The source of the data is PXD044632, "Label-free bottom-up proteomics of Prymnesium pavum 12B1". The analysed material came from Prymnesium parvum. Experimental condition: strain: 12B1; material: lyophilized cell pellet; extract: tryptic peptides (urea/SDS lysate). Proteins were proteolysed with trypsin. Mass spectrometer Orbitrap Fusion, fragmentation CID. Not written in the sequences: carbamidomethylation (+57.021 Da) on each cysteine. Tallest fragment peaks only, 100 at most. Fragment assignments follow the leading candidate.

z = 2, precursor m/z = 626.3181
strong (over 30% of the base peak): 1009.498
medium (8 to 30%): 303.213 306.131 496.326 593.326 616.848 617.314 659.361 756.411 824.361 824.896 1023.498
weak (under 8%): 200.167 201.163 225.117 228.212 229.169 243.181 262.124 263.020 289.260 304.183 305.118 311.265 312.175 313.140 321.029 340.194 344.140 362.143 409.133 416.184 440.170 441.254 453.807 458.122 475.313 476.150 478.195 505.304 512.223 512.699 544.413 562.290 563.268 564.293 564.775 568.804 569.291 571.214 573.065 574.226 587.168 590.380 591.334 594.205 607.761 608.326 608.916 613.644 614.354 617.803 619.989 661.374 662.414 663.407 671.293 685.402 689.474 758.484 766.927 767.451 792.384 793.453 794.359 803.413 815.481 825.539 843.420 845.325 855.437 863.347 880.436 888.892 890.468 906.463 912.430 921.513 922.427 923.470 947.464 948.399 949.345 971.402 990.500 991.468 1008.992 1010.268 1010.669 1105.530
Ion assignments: 340.19 = b4 | 569.29 = y10++ | 617.31 = precursor-H2O++ | 617.80 = precursor-NH3++ | 659.36 = b7 | 756.41 = b8 | 843.42 = b9 | 855.44 = y7 | 912.43 = y8 | 990.50 = b10 | 991.47 = y9-H2O | 1009.50 = y9 | 1105.53 = b11
Match: GGKPGVYPSFDK
Estimated probability: 99%
Other candidates: none
Modified residues: none | Monoisotopic mass: 1250.6295 Da | Explained intensity: 38% | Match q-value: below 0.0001 | Protein: Chlorophyll a-b binding protein, chloroplastic (AB1Y20_000216, A0AB34K7V6) | Residues: 156-167 | Taxon: Prymnesium parvum | Precursor neutral mass: 1250.622 Da | Stretches of unproven order: V6-Y7